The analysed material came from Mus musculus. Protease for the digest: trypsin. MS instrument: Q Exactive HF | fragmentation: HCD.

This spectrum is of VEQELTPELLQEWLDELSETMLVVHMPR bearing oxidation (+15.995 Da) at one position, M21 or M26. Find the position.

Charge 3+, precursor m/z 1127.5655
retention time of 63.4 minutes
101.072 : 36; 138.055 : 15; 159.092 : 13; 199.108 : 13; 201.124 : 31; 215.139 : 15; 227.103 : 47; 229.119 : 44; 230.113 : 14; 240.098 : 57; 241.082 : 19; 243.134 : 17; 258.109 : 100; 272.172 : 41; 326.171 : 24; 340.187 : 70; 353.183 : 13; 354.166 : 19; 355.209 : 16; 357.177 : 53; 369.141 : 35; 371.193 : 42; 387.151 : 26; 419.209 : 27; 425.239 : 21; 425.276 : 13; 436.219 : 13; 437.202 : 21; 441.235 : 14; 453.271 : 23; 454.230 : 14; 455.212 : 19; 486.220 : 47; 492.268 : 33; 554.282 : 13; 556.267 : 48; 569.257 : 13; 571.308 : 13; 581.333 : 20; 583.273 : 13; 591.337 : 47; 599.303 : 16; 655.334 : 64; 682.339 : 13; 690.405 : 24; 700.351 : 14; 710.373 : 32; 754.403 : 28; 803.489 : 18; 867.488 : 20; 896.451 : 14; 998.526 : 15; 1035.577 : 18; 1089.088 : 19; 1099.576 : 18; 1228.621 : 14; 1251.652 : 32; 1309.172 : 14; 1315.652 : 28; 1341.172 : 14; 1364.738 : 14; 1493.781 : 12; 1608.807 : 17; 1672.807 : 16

The modification resides on M26; written in full, VEQELTPELLQEWLDELSETMLVVHM[Oxidation]PR. y4 at 556.267, y5 at 655.334 and y6 at 754.403: consistent with M26, not with M21.

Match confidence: very high, 98%
Fragment matches: immonium Q (101.07), immonium W (159.09), a2 (201.12), b2 (229.12), y2 (272.17), internal PEL (340.19), internal QEL-18 (353.18), y3-64 (355.21), b3 (357.18), internal EQE-18 (369.14), internal QEL (371.19), internal EQE (387.15), y3 (419.21), internal ELTP (441.24), internal PELL (453.27), b4 (486.22), y4-64 (492.27), y4 (556.27), a5 (571.31), internal PELLQ (581.33), y5-64 (591.34), b5 (599.30), y5 (655.33), b6-18 (682.34), y6-64 (690.41), b6 (700.35), internal PELLQE (710.37), y6 (754.40), y7-64 (803.49), y7 (867.49), y8 (998.53), y9-64 (1035.58), y9 (1099.58), y10 (1228.62), y11-64 (1251.65), y22-64^2+ (1309.17), y11 (1315.65), y22^2+ (1341.17), y12-64 (1364.74), y13-64 (1493.78), y14-64 (1608.81), y14 (1672.81)